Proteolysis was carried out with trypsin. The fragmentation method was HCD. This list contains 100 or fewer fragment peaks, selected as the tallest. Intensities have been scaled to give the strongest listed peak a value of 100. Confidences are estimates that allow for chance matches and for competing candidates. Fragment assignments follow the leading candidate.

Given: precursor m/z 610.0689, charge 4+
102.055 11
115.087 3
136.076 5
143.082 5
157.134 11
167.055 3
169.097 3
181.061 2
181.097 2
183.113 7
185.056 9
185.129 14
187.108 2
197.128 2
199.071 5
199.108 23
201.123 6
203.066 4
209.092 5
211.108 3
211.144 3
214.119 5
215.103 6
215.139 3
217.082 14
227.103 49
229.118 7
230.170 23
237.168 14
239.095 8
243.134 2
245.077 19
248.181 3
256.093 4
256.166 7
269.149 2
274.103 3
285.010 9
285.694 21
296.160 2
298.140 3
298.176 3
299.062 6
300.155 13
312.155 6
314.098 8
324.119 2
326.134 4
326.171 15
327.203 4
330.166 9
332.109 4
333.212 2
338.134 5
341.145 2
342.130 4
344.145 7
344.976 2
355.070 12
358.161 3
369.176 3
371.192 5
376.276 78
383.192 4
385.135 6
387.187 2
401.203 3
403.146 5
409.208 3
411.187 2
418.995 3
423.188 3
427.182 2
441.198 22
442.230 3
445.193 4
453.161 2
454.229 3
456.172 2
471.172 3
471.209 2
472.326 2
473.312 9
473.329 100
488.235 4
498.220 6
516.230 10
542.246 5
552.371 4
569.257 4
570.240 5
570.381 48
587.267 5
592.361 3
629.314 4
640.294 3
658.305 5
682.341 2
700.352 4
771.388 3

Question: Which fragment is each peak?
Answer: y1 +K(tmt) at 376.276 | y2 +P at 473.329 | y2++ at 237.168 | y3 +P at 570.381 | y3++ at 285.694 | b2 +LA at 185.129 | b3 +D at 300.155 | b4 +S at 387.187 | b5 +E at 516.230 | b6 +I at 629.314 | b7 +A at 700.352 | b8 +A at 771.388 | y3-H2O at 552.371 | b4-H2O at 369.176 | b5-H2O at 498.220 | b7-H2O at 682.341 | a2 at 157.134 | a5 at 488.235 | internal AA-CO at 115.087 | internal AA at 143.082 | internal DS-H2O at 185.056 | internal VD-CO at 187.108 | internal VP at 197.128 | internal SE-H2O at 199.071 | internal EP-CO at 199.108 | internal LD-CO at 201.123 | internal DS at 203.066 | internal EP-H2O at 209.092 | internal AAA at 214.119 | internal VD at 215.103 | internal EI-CO at 215.139 | internal SE at 217.082 | internal EP at 227.103 | internal LD at 229.118 | internal EI at 243.134 | internal DE at 245.077 | internal ADS-H2O at 256.093 | internal IAA at 256.166 | internal ADS at 274.103 | internal SEI-H2O at 312.155 | internal DSE-H2O at 314.098 | internal DEP-H2O at 324.119 | internal EVD-H2O at 326.134 | internal PEV at 326.171 | internal IAAA at 327.203 | internal SEI at 330.166 | internal DSE at 332.109 | internal DEP at 342.130 | internal EVD at 344.145 | internal LDE at 358.161 | internal AALD at 371.192 | internal SEIA at 401.203 | internal ADSE at 403.146 | internal PEVD at 441.198 | internal DSEI at 445.193 | internal DEPE at 471.172 | internal PEVDE at 570.240 | imm(E) at 102.055 | cleaved tag at 230.170

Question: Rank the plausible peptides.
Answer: LADSEIAAALDEPEVDEVPPK(tmt)
Confidence in the match: high, 99%

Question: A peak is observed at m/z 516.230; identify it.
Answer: Ion: b5. m/z: 516.230. Corresponds to the first 5 residues (LADSE), charge 1+.

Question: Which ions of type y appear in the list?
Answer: y1, y2 and y3.